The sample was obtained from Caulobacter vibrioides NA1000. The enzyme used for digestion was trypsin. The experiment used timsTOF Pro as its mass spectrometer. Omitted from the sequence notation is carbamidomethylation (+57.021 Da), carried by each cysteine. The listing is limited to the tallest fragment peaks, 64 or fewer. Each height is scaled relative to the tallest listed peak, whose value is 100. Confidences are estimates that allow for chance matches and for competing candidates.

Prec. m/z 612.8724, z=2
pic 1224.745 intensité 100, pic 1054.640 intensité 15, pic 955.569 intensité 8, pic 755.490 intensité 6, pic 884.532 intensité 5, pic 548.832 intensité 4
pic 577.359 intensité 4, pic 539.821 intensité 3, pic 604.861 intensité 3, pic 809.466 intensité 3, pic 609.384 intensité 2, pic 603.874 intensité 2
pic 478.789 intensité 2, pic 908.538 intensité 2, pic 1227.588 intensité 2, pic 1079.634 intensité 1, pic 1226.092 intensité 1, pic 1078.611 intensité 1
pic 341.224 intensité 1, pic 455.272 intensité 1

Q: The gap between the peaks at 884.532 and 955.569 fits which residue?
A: A difference of 71.037 is observed; it matches alanine (A), residue mass 71.037.

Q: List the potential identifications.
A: AVVAENRPLKK - almost certain, 99%

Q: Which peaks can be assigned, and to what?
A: 539.821 b_10++, 577.359 y_10++, 603.874 prec-H2O++, 755.490 y_6, 884.532 y_7, 955.569 y_8, 1054.640 y_9, 1224.745 prec

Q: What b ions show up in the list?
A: b10.